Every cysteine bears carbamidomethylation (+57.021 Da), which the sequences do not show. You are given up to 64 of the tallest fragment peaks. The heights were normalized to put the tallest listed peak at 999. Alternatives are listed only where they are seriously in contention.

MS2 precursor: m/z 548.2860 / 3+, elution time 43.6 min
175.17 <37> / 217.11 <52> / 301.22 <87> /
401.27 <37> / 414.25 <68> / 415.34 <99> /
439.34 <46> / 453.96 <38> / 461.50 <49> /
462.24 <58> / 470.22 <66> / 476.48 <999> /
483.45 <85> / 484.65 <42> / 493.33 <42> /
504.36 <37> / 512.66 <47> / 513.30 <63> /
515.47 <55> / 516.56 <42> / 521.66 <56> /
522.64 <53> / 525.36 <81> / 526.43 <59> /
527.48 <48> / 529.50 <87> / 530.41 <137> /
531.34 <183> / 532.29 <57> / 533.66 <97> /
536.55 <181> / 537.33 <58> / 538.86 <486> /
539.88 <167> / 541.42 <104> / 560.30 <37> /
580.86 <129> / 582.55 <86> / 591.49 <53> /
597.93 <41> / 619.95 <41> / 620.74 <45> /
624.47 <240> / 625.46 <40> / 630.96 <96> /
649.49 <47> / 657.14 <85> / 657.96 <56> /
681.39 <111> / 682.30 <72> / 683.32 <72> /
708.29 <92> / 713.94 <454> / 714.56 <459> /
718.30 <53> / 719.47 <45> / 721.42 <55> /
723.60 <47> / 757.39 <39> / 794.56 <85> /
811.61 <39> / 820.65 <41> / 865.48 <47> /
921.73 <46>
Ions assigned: 301.22 [y5++ or a4]; 529.50 [y11++]; 541.42 [b14-H2O++]; 657.14 [b16++ or b8]
Top candidate: SSPGSVAASPSGGGGRRR 0.60
Observed mass: 1641.836 Da

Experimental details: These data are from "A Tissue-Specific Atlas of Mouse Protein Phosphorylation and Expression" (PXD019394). The material is from Mus musculus. Recorded for this sample: run type: fraction series; material: brain; extract: whole proteome, in-gel tryptic digest; fraction: 5. enzyme=trypsin. Acquisition details: instrument LTQ Orbitrap, fragmentation CID. Expect fragment mass errors of up to 0.5 m/z.